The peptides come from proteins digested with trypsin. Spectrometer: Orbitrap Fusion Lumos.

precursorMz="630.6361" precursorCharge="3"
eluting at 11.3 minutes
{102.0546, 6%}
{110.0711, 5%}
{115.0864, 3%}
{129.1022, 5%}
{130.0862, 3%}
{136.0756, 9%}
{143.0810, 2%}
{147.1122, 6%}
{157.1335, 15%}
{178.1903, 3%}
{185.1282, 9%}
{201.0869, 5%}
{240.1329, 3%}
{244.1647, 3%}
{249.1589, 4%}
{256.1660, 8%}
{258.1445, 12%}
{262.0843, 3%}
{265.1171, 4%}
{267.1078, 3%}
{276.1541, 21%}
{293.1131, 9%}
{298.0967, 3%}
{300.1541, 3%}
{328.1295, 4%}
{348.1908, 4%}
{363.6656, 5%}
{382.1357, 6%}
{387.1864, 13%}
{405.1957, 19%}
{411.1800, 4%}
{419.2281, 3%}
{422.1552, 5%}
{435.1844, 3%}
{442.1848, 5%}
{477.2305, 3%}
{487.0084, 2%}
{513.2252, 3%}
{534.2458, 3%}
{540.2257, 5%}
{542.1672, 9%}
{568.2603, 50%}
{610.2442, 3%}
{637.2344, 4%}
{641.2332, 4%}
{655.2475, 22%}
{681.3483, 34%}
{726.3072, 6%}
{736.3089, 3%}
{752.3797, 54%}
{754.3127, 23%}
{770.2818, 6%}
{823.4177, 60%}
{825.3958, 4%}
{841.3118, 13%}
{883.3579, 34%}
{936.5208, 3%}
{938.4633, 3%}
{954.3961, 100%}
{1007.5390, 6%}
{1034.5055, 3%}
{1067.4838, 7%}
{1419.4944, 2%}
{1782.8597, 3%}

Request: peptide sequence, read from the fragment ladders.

Precursor: m/z 630.6361; charge: 3+; neutral mass: 1888.886 Da.

y series, C-terminal residue first, counted from water plus a proton (19.018):
y1 147.1122: +128.0944 = K
y2 276.1541: +129.0419 = E
y3 405.1957: +129.0416 = E
y4 568.2603: +163.0646 = Y
y5 681.3483: +113.0880 = L/I
y6 752.3797: +71.0314 = A
y7 823.4177: +71.0380 = A
y9 1007.5390: +184.1213 = a gap, perhaps A + L/I
Whole peptide (MH+) minus the last y ion: 882.35 = a gap that this step does not resolve

b series, N-terminal end first, starting from the mass of a proton (1.007):
b ion 411.1800: +410.1727 = a gap that this step does not resolve
b ion 540.2257: +129.0457 = E
b ion 655.2475: +115.0218 = D
b ion 754.3127: +99.0652 = V
b ion 883.3579: +129.0452 = E
b ion 954.3961: +71.0382 = A
b ion 1067.4838: +113.0877 = L/I

What the steps support is <gap 410.1727>EDVEALAALYEEK; they leave the rest open. L stands for leucine or isoleucine, which have the same mass.

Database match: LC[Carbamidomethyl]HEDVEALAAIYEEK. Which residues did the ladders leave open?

410.1727: LC[Carbamidomethyl]H, 410.174 by calculation
The whole peptide comes to 1888.888 Da, against 1888.886 measured.

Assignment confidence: 0.99
Marked peaks:
imm(E) 102.0546
imm(H) 110.0711
internal AA-28 115.0864
y1-18 129.1022
y1-17 130.0862
imm(Y) 136.0756
internal AA 143.0810
y1 147.1122
internal AL-28 157.1335
internal AL 185.1282
internal EA 201.0869
internal ALA 256.1660
y2-18 258.1445
internal YE-28 265.1171
internal HE 267.1078
y2 276.1541
internal YE 293.1131
internal C[Carbamidomethyl]H 298.0967
internal VEA 300.1541
b5(2+) 328.1295
internal AIY 348.1908
internal HED 382.1357
y3-18 387.1864
y3 405.1957
b3 411.1800
internal AAIY 419.2281
internal YEE 422.1552
b7(2+) 442.1848
internal AIYE 477.2305
b9(2+) 534.2458
b4 540.2257
internal C[Carbamidomethyl]HED 542.1672
y4 568.2603
b5-18 637.2344
b5 655.2475
y5 681.3483
b6-18 736.3089
y6 752.3797
b6 754.3127
y7 823.4177
b7 883.3579
b8 954.3961
y9 1007.5390
b9 1067.4838